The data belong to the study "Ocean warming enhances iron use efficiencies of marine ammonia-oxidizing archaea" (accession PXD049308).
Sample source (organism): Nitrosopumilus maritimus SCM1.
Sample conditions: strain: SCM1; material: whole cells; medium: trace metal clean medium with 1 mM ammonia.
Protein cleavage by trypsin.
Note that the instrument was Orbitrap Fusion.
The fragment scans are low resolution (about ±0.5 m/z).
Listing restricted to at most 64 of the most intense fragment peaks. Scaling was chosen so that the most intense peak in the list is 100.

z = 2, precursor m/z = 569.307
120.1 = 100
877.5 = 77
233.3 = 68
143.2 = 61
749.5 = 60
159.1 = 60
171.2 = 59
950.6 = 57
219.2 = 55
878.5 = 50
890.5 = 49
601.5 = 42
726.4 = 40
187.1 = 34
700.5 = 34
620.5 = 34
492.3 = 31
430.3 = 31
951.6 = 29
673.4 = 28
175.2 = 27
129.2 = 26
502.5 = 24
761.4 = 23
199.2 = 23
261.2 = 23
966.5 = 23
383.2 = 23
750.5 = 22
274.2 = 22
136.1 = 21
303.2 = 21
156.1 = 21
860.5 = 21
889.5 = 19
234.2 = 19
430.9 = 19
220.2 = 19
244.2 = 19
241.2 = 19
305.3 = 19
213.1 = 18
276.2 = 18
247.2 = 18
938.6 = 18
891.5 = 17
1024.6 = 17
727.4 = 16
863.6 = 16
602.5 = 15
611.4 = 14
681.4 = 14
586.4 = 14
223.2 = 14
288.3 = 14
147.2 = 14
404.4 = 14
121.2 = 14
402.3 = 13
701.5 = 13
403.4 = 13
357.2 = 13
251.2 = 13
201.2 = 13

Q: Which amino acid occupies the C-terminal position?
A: R (arginine).

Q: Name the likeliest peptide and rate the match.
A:
1) LFQEQGFIR (0.99)

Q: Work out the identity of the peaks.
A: 120.1 imm(F); 877.5 y7+; 233.3 a2+; 749.5 y6+; 878.5 y7+ 13C; 620.5 y5+; 492.3 y4+; 175.2 y1+; 261.2 b2+; 750.5 y6+ 13C; 860.5 y7-NH3+; 1024.6 y8+; 288.3 y2+

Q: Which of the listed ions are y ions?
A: y1, y2, y4, y5, y6, y7 and y8.

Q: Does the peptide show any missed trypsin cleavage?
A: Zero missed sites.

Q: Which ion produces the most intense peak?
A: It is imm(F) at m/z 120.1: the immonium ion of phenylalanine.